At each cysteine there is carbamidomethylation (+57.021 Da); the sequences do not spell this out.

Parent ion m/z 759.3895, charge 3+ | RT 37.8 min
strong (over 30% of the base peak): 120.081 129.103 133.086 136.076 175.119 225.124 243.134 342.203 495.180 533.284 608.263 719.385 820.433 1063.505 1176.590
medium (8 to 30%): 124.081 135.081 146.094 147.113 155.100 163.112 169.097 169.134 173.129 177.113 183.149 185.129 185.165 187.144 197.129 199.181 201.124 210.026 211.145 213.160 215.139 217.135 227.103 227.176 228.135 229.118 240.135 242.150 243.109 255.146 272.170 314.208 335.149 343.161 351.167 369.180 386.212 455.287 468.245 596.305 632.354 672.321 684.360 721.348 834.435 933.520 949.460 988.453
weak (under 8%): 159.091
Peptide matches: {"[Gln->pyro-Glu]-QKEVQMNFLNQLTSVFNPR": "secure, 99%"}
Chemical formula: C101H158N28O30S; Calculated monoisotopic mass: 2275.1419 Da; Precursor error: +2.1 ppm; Source protein: E3 ubiquitin-protein ligase UBR4 (UBR4, Q5T4S7); Residues: 186-204; Taxon: Homo sapiens; Precursor neutral mass: 2275.147 Da; Residues whose order the peaks leave open: Q1-K2, M6-F8, L9-Q11
Peak labels: 175.119 y1, 272.170 y2, 386.212 y3, 533.284 y4, 632.354 y5, 719.385 y6, 820.433 y7, 933.520 y8, 240.135 b2, 369.180 b3, 468.245 b4, 596.305 b5, 988.453 b8, 672.321 b11^2, 255.146 y2-17, 351.167 b3-18, 120.081 F immonium

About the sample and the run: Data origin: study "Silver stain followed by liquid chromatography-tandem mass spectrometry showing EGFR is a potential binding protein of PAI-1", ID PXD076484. Sample organism: Homo sapiens. Experimental condition: strain: Panc-1; material: pancreatic ductal adenocarcinoma cells; treatment: pull-down with bait Flag-PAI-1; extract: anti-Flag immunoprecipitate. Digestion was done with trypsin. Fragment spectra were generated by HCD and measured on Q Exactive Plus.